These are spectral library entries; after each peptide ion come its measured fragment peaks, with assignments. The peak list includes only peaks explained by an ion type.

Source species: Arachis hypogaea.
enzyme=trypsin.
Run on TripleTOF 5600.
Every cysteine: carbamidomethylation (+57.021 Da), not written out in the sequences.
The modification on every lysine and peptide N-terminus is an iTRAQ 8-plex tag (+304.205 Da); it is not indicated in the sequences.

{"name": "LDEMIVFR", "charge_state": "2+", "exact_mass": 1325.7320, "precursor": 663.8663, "peaks": [[175.120, 559, "y1+"], [305.162, 459, "y2-NH3+"], [322.188, 192, "y2+"], [376.118, 132, "int DEM"], [390.304, 127, "a1+"], [404.234, 136, "y3-NH3+"], [418.298, 582, "b1+"], [421.255, 260, "y3+"], [489.201, 211, "int DEMI"], [533.320, 999, "b2+"], [793.399, 535, "b4+"], [794.430, 894, "y6+"], [906.493, 389, "b5+"], [909.440, 725, "y7+"]]}
Probability: 0.99

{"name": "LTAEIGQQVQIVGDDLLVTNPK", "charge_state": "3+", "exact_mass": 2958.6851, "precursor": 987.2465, "peaks": [[186.086, 191, "int GQ"], [305.212, 309, "intact tag"], [418.293, 702, "b1+"], [451.314, 461, "y1+"], [501.332, 176, "b2-H2O+"], [519.341, 316, "b2+"], [548.378, 999, "y2+"], [590.377, 281, "b3+"], [662.403, 270, "y3+"], [719.419, 896, "b4+"], [763.463, 404, "y4+"], [832.507, 862, "b5+"], [862.527, 275, "y5+"], [889.521, 309, "b6+"], [1017.594, 456, "b7+"], [1145.621, 598, "b8+"], [1244.714, 286, "b9+"], [1372.784, 174, "b10+"], [1485.841, 338, "b11+"]]}
Probability: 0.99

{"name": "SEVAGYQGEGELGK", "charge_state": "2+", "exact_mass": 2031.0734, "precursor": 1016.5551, "peaks": [[392.245, 420, "b1+"], [451.317, 325, "y1+"], [493.294, 169, "a2+"], [508.340, 518, "y2+"], [521.287, 954, "b2+"], [592.358, 239, "a3+"], [620.355, 999, "b3+"], [621.421, 321, "y3+"], [691.390, 740, "b4+"], [748.411, 374, "b5+"], [807.497, 330, "y5+"], [911.464, 400, "b6+"], [993.557, 380, "y7+"], [1007.539, 240, "parent-H2O++"], [1008.034, 341, "parent-NH3++"], [1039.542, 415, "b7+"], [1121.606, 278, "y8+"], [1225.586, 333, "b9+"], [1341.689, 350, "y10+"], [1411.651, 237, "b11+"], [1412.751, 291, "y11+"]]}
Probability: 0.99